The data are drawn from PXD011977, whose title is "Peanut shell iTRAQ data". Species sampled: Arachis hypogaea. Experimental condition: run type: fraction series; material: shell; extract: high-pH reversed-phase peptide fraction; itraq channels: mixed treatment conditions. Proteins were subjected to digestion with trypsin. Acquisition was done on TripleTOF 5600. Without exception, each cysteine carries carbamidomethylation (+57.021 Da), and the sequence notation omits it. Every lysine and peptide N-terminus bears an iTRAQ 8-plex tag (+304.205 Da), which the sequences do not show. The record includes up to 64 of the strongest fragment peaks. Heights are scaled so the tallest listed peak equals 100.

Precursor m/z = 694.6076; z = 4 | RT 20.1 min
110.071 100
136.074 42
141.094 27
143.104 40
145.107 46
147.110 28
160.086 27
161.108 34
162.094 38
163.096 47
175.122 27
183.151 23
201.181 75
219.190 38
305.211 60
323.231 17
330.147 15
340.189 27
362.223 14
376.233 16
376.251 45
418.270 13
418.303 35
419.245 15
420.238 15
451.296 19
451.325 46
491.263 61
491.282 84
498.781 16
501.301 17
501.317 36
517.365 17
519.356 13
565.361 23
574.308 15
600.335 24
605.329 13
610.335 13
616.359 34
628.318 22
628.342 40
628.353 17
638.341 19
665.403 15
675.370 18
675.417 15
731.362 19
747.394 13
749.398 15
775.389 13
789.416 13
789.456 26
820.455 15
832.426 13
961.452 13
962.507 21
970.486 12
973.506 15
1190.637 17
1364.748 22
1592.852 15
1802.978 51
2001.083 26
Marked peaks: 110.071 H immonium; 491.282 b2; 305.211 tag ion; 1802.978 y14; 376.251 b1; 628.342 b3; 501.317 y5; 616.359 y6; 175.122 y1; 340.189 int PLE; 2001.083 y16; 600.335 a3; 1364.748 y10; 731.362 y7; 1592.852 y12; 973.506 b6; 610.335 b3-H2O; 775.389 b4
Best candidate: AN(+0.98)HFPTPLEVSNKDDVAVGR
P(correct): 99%
Other possibilities: n/a
Modifications: deamidation on N2
Mass error: -28.8 ppm
Neutral mass: 2774.401 Da